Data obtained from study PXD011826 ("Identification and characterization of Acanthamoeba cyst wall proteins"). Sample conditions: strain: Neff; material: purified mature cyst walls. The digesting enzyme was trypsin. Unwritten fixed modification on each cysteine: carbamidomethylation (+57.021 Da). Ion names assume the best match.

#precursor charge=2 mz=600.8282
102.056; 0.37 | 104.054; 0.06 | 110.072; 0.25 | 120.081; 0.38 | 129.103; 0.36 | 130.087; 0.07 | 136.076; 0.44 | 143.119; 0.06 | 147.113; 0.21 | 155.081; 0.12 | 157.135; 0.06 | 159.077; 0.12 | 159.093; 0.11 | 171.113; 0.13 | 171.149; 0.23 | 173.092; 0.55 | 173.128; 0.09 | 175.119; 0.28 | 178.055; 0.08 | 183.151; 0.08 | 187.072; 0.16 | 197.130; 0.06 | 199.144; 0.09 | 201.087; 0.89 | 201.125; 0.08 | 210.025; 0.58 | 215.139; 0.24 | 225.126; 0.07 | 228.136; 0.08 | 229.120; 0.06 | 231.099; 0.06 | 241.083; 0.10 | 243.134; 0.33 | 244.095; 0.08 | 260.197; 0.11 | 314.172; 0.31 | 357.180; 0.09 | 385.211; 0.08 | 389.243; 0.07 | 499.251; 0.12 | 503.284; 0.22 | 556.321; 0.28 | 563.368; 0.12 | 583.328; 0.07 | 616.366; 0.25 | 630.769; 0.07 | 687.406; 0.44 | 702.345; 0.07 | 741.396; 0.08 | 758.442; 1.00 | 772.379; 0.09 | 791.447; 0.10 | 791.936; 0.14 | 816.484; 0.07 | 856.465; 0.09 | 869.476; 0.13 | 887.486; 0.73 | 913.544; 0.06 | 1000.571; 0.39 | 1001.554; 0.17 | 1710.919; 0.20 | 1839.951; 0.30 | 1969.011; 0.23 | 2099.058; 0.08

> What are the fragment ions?
147.11 [y1+], 260.20 [y2+], 389.24 [y3+], 503.28 [y4+], 616.37 [y5+], 687.41 [y6+], 758.44 [y7+], 887.49 [y8+], 1000.57 [y9+], 201.09 [b2+], 314.17 [b3+], 129.10 [y1-H2O+], 130.09 [y1-NH3+], 869.48 [y8-H2O+], 173.09 [a2+], 215.14 [int. EL-CO], 225.13 [int. EL-H2O], 228.14 [int. LN], 243.13 [int. EL], 244.10 [int. NE], 357.18 [int. LNE], 385.21 [int. LEAA], 102.06 [Imm-E]

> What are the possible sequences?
{"AELEAALNELK": 0.99}

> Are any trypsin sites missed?
No missed sites.

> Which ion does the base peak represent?
The ion y7+ gives the peak at m/z 758.442; it corresponds to the last 7 residues (AALNELK), charge 1+.

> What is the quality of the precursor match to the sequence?
Calculated m/z 600.8272 implies an error of +1.7 ppm.

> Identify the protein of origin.
Calcium-regulated actin-bundling protein C-terminal domain-containing protein (ACA1_084900, L8HM01), residues 280 to 290; number of other genes with the same peptide: 2.